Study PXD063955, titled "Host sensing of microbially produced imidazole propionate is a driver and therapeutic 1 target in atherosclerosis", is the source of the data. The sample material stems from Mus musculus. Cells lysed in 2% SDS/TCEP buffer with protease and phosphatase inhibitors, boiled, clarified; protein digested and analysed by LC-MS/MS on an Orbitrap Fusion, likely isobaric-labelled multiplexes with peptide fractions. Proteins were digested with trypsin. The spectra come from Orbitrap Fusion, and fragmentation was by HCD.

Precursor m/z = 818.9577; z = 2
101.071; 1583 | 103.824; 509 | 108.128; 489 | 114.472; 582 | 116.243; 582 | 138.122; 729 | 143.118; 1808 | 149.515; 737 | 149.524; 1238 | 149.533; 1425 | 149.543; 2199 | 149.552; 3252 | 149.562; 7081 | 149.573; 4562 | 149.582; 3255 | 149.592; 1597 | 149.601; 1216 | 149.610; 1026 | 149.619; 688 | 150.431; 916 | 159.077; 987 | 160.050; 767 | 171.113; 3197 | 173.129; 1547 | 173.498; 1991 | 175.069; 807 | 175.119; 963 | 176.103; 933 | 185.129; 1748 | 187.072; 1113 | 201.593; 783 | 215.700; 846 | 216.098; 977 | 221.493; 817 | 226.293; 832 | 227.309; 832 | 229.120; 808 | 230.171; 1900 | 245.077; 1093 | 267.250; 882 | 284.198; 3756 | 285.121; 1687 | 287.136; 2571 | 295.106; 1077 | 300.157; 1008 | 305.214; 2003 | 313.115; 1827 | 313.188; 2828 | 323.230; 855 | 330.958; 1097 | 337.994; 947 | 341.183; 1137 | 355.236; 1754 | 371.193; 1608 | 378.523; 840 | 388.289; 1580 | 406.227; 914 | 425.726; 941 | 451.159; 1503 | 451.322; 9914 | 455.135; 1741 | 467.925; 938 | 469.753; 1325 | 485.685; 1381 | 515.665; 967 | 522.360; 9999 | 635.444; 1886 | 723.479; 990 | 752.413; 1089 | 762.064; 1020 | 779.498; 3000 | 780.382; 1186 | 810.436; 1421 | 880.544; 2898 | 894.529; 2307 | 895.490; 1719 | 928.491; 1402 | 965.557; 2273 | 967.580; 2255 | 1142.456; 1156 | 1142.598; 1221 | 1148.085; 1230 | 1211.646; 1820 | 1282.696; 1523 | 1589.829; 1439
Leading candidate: GILAADESTGSIAK[TMTpro]
Probability correct: 99%
Chemical formula: C64[13C]7H122N16[15N]2O25
Theoretical neutral mass: 1635.9004 Da
Matched intensity: 32%
Bond coverage: 10 of 13
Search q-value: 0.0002
Measured neutral mass: 1635.901 Da
Residues whose order the peaks leave open: G1-I2, D6-E7, G10-S11
Peak labels:
143.12  a2
171.11  b2
284.20  b3
305.21  tag ion
355.24  b4
371.19  internal LAAD
451.32  y1
522.36  y2
635.44  y3
779.50  y5
880.54  y6
967.58  y7
1211.65  y9
1282.70  y10